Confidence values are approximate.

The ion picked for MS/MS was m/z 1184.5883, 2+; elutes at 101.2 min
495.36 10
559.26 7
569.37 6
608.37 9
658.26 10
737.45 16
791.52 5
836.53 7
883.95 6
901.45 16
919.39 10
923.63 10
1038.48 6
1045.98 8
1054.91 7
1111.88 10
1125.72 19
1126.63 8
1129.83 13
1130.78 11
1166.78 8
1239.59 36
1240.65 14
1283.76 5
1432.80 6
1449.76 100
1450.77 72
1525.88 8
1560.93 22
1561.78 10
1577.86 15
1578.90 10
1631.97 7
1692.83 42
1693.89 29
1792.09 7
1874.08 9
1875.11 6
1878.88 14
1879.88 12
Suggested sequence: FISAASVDQPINSDSVEISGGFK - firm, 99%
Modified residues: none | Matched intensity: 92% | Cleavages seen: 14 of 22 | Source protein: Multifunctional fusion protein (secDF, A0A0H3K8W4) | Order taken from the database: F1-I2, S3-A5, P10-I11, S19-K23
What each peak is:
495.36 y_5
608.37 y_6
737.45 y_7
836.53 y_8
923.63 y_9
1038.48 y_10
1125.72 y_11
1239.59 y_12
1449.76 y_14
1577.86 y_15
1692.83 y_16
1792.09 y_17
1878.88 y_18
1054.91 y_21^2
791.52 b_8
919.39 b_9
1129.83 b_11
1631.97 b_16
1874.08 b_18
1432.80 y_14-17
1560.93 y_15-17
559.26 b_6-18
658.26 b_7-18
901.45 b_9-18
1126.63 y_11 13C
1130.78 b_11 13C
1240.65 y_12 13C
1450.77 y_14 13C
1561.78 y_15-17 13C
1578.90 y_15 13C
1693.89 y_16 13C
1875.11 b_18 13C
1879.88 y_18 13C

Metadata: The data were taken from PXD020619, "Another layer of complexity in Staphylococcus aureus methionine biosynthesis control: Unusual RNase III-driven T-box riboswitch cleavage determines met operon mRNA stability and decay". Material from Staphylococcus aureus subsp. aureus str. Newman was analysed. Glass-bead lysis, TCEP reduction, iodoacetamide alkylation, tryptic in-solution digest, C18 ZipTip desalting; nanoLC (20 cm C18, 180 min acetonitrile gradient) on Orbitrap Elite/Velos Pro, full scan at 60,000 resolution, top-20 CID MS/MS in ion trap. Sample conditions: strain: Newman; material: cells; medium: chemically defined medium without methionine; treatment: methionine addition after methionine deprivation; dose: 10 mM methionine; time: 240 min after methionine addition; method: Orbitrap Elite, label-free. Proteins were cut into peptides with trypsin. The data were collected using CID fragmentation. Fragment m/z values are accurate only to about 0.5.